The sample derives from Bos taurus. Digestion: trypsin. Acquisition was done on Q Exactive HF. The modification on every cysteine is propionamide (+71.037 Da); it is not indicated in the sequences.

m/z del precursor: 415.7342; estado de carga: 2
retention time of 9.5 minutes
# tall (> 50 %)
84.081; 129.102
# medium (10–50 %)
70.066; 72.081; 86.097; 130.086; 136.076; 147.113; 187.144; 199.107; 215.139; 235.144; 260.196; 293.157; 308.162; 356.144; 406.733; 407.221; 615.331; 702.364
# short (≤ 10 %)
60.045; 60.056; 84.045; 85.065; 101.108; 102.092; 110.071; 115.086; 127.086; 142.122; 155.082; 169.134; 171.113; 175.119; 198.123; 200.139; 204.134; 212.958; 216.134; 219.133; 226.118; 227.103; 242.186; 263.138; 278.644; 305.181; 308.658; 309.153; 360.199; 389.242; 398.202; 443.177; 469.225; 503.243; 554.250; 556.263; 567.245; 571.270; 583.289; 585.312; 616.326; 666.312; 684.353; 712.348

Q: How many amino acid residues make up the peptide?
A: 7 residues long.

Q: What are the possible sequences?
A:
  KSPEELK (98%)

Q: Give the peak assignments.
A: y1 +K at 147.113 | y2 +L at 260.196 | y3 +E at 389.242 | y5 +PE at 615.331 | y6 +S at 702.364 | b2 +KS at 216.134 | b5 +PEE at 571.270 | b6 +L at 684.353 | y1-H2O at 129.102 | y1-NH3 at 130.086 | y2-H2O at 242.186 | b2-H2O at 198.123 | b2-NH3 at 199.107 | b5-NH3 at 554.250 | a1 at 101.108 | p-H2O(2+) at 406.733 | p-NH3(2+) at 407.221 | int(PEE) at 356.144 | int(SPEE) at 443.177 | int(PEEL) at 469.225 | imm S at 60.045 | imm P at 70.066 | imm E-H2O at 84.045 | imm K-NH3 at 84.081 | imm L/I at 86.097

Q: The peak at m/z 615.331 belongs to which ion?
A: Identity of m/z 615.331: y5 - the last 5 residues (PEELK), charge 1+.

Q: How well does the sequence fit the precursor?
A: The calculated m/z comes out at 415.7345, for an error of -0.8 ppm.